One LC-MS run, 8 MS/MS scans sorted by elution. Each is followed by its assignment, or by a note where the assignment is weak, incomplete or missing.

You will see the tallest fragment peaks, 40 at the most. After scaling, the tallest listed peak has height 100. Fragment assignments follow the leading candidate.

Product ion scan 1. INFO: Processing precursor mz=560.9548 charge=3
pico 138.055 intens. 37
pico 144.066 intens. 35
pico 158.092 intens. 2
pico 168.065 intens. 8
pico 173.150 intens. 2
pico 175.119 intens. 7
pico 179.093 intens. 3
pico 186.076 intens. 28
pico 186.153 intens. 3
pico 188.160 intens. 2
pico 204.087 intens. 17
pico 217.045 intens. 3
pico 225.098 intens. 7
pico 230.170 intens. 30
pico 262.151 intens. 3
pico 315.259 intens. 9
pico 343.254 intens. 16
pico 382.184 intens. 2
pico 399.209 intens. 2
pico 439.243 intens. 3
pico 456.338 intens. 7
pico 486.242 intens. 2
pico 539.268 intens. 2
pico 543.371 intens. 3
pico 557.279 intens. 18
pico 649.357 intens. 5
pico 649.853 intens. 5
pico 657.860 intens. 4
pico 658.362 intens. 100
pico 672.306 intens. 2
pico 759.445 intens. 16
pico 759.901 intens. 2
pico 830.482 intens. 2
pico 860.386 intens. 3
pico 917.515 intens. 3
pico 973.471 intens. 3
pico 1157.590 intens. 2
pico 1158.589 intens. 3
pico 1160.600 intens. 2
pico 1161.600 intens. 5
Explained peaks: 175.119 is y1 | 262.151 is y2 | 399.209 is y3 | 486.242 is y4 | 557.279 is y5 | 672.306 is y6 | 860.386 is y8 | 973.471 is y9 | 343.254 is b1 | 456.338 is b2 | 543.371 is b3 | 759.445 is b5 | 830.482 is b6 | 917.515 is b7 | 158.092 is y1-NH3 | 382.184 is y3-NH3 | 539.268 is y5-H2O | 315.259 is a1 | 138.055 is ox HexNAc fragment | 144.066 is ox HexNAc fragment | 168.065 is ox HexNAc-2H2O | 186.076 is ox HexNAc-H2O | 204.087 is ox HexNAc | 439.243 is Y0 3+ | 658.362 is Y0 2+ | 759.901 is Y1 2+ | 225.098 is int. SH | 230.170 is tag ion
Plausible peptides:
- [+229.1629]-LLSTDASHSR and O-linked sugar of composition HexNAc1Hex1 (+365.132 Da), position not fixed by the fragments, 0.90

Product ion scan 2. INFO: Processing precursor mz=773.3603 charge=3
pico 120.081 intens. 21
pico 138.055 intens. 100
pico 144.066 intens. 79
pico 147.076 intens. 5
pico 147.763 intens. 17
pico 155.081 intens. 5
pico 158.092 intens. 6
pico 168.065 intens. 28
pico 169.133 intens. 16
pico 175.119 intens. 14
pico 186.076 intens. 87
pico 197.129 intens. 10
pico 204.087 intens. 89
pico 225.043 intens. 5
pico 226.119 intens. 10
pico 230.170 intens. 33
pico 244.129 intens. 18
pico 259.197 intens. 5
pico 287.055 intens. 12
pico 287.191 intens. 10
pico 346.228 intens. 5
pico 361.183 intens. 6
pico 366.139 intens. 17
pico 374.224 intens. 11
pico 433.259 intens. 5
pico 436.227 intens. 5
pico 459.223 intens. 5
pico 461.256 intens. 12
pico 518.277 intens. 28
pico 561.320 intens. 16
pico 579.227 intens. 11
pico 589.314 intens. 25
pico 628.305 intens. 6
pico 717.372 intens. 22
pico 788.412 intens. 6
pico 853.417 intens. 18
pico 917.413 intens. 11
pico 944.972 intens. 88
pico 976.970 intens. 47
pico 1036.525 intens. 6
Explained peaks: 175.119 is y1 | 917.413 is y8 | 287.191 is b1 | 374.224 is b2 | 461.256 is b3 | 518.277 is b4 | 589.314 is b5 | 717.372 is b6 | 788.412 is b7 | 1036.525 is b9 | 158.092 is y1-NH3 | 628.305 is y6-CH4SO | 853.417 is y8-CH4SO | 259.197 is a1 | 346.228 is a2 | 433.259 is a3 | 561.320 is a5 | 138.055 is ox HexNAc fragment | 144.066 is ox HexNAc fragment | 168.065 is ox HexNAc-2H2O | 186.076 is ox HexNAc-H2O | 204.087 is ox HexNAc | 366.139 is ox HexHexNAc | 976.970 is Y0 2+ | 155.081 is int. GP | 226.119 is int. PQ | 120.081 is imm. F | 230.170 is tag ion
Plausible peptides:
- [+229.1629]-GSSGAQATFPQGPSM[+15.9949]ER + O-linked sugar of composition HexNAc1Hex1 (+365.132 Da) (site open), 0.90

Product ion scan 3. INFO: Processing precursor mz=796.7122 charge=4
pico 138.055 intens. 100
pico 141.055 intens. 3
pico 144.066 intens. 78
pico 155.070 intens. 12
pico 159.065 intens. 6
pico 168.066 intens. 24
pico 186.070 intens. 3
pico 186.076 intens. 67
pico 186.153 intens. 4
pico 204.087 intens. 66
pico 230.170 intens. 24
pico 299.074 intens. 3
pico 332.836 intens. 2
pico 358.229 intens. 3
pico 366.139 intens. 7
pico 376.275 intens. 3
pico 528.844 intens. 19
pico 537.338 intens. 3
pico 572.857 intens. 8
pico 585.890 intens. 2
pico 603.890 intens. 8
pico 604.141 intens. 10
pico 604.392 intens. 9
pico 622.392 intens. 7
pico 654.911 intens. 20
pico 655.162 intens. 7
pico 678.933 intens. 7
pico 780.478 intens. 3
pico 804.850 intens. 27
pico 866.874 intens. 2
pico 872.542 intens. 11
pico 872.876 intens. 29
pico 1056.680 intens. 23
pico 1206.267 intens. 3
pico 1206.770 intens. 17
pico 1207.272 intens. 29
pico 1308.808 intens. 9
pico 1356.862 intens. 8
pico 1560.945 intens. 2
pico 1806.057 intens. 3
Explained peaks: 376.275 is y1 | 1056.680 is y5 | 528.844 is y5 2+ | 358.229 is b1 | 537.338 is b6 2+ | 572.857 is b7 2+ | 622.392 is b8 2+ | 1356.862 is b9 | 678.933 is b9 2+ | 138.055 is ox HexNAc fragment | 144.066 is ox HexNAc fragment | 168.066 is ox HexNAc-2H2O | 186.076 is ox HexNAc-H2O | 204.087 is ox HexNAc | 366.139 is ox HexHexNAc | 603.890 is Y0 4+ | 804.850 is Y0 3+ | 872.542 is Y1 3+ | 1206.770 is Y0 2+ | 230.170 is tag ion | 604.141 is Y0 4+ M+1 | 604.392 is Y0 4+ M+2 | 872.876 is Y1 3+ M+1 | 1207.272 is Y0 2+ M+1
Plausible peptides:
- [+229.1629]-QK[+229.1629]GVTTAVIPPK[+229.1629]EK[+229.1629], carrying O-linked sugar of composition HexNAc3Hex1 (+771.291 Da) at an undetermined site, 0.90

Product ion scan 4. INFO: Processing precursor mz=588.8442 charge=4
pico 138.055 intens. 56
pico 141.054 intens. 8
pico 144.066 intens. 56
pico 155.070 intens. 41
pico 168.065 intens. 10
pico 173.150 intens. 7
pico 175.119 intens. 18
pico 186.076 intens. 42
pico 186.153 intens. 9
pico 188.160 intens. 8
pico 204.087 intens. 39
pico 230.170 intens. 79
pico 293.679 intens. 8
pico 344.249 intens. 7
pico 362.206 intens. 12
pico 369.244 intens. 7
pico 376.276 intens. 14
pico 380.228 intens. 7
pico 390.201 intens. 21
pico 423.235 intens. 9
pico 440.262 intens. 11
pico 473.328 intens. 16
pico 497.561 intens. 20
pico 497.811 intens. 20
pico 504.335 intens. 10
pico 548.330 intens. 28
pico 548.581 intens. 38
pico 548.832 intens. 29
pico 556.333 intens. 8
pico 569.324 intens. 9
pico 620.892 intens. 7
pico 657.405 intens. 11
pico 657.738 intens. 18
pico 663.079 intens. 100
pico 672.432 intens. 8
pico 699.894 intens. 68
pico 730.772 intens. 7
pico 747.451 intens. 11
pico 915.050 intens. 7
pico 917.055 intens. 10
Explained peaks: no assignments
Plausible peptides: not identified

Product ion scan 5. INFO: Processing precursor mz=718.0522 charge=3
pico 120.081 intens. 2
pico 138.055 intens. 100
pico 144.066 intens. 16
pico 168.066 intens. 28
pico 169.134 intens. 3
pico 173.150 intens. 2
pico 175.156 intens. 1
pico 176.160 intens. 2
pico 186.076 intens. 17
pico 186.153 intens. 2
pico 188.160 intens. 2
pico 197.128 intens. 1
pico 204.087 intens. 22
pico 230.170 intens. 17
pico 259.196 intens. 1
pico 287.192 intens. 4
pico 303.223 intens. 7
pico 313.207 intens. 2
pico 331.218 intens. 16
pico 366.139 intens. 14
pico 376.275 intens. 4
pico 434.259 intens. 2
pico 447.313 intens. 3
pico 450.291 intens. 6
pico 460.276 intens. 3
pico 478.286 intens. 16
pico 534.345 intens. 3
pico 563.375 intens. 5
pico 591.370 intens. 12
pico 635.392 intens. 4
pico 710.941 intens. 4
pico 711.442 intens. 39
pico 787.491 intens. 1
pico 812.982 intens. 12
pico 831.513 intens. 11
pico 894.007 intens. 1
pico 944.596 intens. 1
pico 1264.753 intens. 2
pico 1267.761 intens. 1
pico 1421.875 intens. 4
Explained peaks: 376.275 is y1 | 447.313 is y2 | 534.345 is y3 | 635.392 is y4 | 831.513 is y6 | 944.596 is y7 | 331.218 is b1 | 478.286 is b2 | 591.370 is b3 | 787.491 is b5 | 460.276 is b2-H2O | 303.223 is a1 | 450.291 is a2 | 563.375 is a3 | 138.055 is ox HexNAc fragment | 144.066 is ox HexNAc fragment | 168.066 is ox HexNAc-2H2O | 186.076 is ox HexNAc-H2O | 204.087 is ox HexNAc | 366.139 is ox HexHexNAc | 711.442 is Y0 2+ | 812.982 is Y1 2+ | 1421.875 is Y0 | 169.134 is int. PV-CO | 197.128 is int. PV | 120.081 is imm. F | 230.170 is tag ion
Plausible peptides:
- [+229.1629]-TFIPVTSAK[+229.1629] with O-linked sugar of composition HexNAc2Hex2 (+730.264 Da) (unlocalised), 0.90

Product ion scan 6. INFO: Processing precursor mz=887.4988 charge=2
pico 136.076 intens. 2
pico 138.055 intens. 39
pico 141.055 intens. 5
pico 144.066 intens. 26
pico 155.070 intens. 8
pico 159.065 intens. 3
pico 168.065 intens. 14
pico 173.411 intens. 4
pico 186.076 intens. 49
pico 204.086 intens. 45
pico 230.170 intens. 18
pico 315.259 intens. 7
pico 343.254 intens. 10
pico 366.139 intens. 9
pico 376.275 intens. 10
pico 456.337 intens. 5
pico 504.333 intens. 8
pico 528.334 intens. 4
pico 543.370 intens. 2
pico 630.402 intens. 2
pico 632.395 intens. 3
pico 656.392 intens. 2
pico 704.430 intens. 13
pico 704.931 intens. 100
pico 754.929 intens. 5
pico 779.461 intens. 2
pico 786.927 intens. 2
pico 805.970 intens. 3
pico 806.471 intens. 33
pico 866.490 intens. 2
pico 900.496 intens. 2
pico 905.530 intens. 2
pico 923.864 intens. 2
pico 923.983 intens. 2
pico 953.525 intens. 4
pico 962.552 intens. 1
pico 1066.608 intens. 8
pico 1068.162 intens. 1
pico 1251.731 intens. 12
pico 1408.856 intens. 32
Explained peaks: 376.275 is y1 | 504.333 is y3 | 632.395 is y4 | 779.461 is y5 | 866.490 is y6 | 953.525 is y7 | 1066.608 is y8 | 343.254 is b1 | 456.337 is b2 | 543.370 is b3 | 630.402 is b4 | 905.530 is b6 | 962.552 is b7 | 315.259 is a1 | 138.055 is ox HexNAc fragment | 144.066 is ox HexNAc fragment | 168.065 is ox HexNAc-2H2O | 186.076 is ox HexNAc-H2O | 204.086 is ox HexNAc | 366.139 is ox HexHexNAc | 704.931 is Y0 2+ | 806.471 is Y1 2+ | 1408.856 is Y0 | 230.170 is tag ion
Plausible peptides:
- [+229.1629]-ILSSFQGAK[+229.1629] with O-linked sugar of composition HexNAc1Hex1 (+365.132 Da); the site is not settled, 0.90

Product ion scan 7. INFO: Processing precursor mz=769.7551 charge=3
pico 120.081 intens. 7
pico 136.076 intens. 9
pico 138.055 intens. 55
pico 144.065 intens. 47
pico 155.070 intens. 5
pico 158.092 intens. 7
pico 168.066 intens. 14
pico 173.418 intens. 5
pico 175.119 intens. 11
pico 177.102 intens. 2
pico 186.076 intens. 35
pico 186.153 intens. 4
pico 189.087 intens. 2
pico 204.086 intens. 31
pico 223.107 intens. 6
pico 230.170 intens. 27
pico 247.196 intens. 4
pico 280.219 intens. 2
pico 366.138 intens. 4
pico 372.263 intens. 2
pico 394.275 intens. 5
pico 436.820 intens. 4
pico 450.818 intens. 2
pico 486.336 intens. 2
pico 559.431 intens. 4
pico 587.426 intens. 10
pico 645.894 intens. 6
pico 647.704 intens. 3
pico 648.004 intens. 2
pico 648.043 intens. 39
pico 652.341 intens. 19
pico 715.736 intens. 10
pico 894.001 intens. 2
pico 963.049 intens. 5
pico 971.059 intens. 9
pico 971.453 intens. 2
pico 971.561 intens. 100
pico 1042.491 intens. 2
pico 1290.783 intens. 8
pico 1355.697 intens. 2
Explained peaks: 175.119 is y1 | 652.341 is y5 | 971.453 is y8 | 1042.491 is y9 | 1355.697 is y12 | 587.426 is b1 | 394.275 is b3 2+ | 450.818 is b4 2+ | 486.336 is b5 2+ | 1290.783 is b8 | 645.894 is b8 2+ | 158.092 is y1-NH3 | 559.431 is a1 | 138.055 is ox HexNAc fragment | 144.065 is ox HexNAc fragment | 168.066 is ox HexNAc-2H2O | 186.076 is ox HexNAc-H2O | 204.086 is ox HexNAc | 366.138 is ox HexHexNAc | 648.043 is Y0 3+ | 715.736 is Y1 3+ | 971.561 is Y0 2+ | 120.081 is imm. F | 136.076 is imm. Y | 230.170 is tag ion
Plausible peptides:
- [+229.1629]-K[+229.1629]VTIAGFDLNSYR, carrying O-linked sugar of composition HexNAc1Hex1 (+365.132 Da) at an undetermined site, 0.90

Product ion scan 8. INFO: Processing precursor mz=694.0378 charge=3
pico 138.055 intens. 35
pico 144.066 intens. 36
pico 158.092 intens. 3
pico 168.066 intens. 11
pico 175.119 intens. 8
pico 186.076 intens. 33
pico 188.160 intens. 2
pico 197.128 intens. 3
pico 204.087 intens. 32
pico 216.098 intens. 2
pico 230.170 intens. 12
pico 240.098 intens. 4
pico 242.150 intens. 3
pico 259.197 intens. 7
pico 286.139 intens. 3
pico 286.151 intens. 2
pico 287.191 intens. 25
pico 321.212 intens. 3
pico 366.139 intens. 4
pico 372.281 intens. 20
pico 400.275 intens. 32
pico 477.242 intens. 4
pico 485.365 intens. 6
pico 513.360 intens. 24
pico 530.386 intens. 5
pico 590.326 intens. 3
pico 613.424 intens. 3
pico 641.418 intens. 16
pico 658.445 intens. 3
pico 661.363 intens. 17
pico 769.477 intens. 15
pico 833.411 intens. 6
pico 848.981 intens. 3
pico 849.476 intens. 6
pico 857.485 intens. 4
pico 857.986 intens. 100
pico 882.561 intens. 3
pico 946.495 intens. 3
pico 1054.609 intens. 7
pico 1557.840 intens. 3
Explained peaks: 175.119 is y1 | 477.242 is y4 | 590.326 is y5 | 661.363 is y6 | 833.411 is y8 | 946.495 is y9 | 287.191 is b1 | 400.275 is b2 | 513.360 is b3 | 641.418 is b4 | 769.477 is b5 | 882.561 is b6 | 1054.609 is b8 | 158.092 is y1-NH3 | 286.151 is y2-NH3 | 259.197 is a1 | 372.281 is a2 | 485.365 is a3 | 613.424 is a4 | 138.055 is ox HexNAc fragment | 144.066 is ox HexNAc fragment | 168.066 is ox HexNAc-2H2O | 186.076 is ox HexNAc-H2O | 204.087 is ox HexNAc | 366.139 is ox HexHexNAc | 857.986 is Y0 2+ | 216.098 is int. SQ | 242.150 is int. LQ | 286.139 is int. IGD | 230.170 is tag ion
Plausible peptides:
- [+229.1629]-GLLQQIGDALSSQR with O-linked sugar of composition HexNAc1Hex1 (+365.132 Da) (unlocalised), 0.90

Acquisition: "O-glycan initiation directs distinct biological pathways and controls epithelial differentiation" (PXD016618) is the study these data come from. The specimen is from Homo sapiens. Reduction, alkylation, tryptic digestion, neuraminidase desialylation, TMT10plex labelling of wild type and GALNT1/2/3 knockout clones, Jacalin lectin weak affinity enrichment, high pH fractionation; nanoLC on Orbitrap Fusion with HCD/ETD fragmentation. Sample conditions: run type: fraction series; strain: HaCaT; material: keratinocyte cell line; extract: Jacalin lectin enriched desialylated O-glycopeptides; method: TMT10plex, Orbitrap Fusion, HCD/ETD; mixed conditions: wild type, GALNT1 knockout, GALNT2 knockout, GALNT3 knockout (three clones each); fraction: high pH fraction 7. Peptides were generated by digestion with trypsin.